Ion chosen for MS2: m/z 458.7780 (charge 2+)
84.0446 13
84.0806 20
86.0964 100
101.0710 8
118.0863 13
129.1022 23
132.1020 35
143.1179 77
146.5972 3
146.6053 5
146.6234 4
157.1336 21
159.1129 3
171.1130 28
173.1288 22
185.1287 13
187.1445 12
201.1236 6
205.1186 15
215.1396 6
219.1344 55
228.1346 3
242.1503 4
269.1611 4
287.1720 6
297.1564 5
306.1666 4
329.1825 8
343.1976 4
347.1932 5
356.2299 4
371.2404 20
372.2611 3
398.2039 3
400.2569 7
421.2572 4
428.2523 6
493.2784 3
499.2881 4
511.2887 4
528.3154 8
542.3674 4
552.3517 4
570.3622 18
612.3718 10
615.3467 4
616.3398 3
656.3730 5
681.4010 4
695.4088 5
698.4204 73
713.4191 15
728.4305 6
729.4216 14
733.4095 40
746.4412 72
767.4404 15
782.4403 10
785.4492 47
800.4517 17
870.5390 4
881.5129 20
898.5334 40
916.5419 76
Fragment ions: 132.1020 [y1 +I], 219.1344 [y2 +S], 347.1932 [y3 +Q], 746.4412 [y7], 171.1130 [b2 +GL], 228.1346 [b3 +G], 356.2299 [b4 +K], 570.3622 [b6 +TI], 698.4204 [b7 +Q], 785.4492 [b8 +S], 201.1236 [y2-H2O], 329.1825 [y3-H2O], 728.4305 [y7-H2O], 729.4216 [y7-NH3], 421.2572 [y8-H2O^2], 552.3517 [b6-H2O], 767.4404 [b8-H2O], 143.1179 [a2], 542.3674 [a6], 916.5419 [precursor], 187.1445 [int. TI-CO], 215.1396 [int. TI], 242.1503 [int. IQ], 269.1611 [int. GKT-H2O], 287.1720 [int. GKT], 343.1976 [int. TIQ], 400.2569 [int. LGKT], 84.0446 [immonium Q-NH3], 84.0806 [immonium K-NH3], 86.0964 [immonium L/I], 101.0710 [immonium Q]
Suggested sequence: GLGKTIQSI (75%); GLGKTLQSI (25%)
Mass alone cannot separate the I and L versions.

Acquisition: Taxonomy: Homo sapiens. Recorded for this sample: run type: fraction series; strain: SK-N-MC expressing HLA-A*02:01; material: cells; health: Ewing sarcoma; treatment: untreated; extract: HLA class I peptides (bb7.2 immunoprecipitation); fraction: 8. These peptides were analyzed without prior protease digestion. The mass spectrometer used for acquisition was Orbitrap Fusion.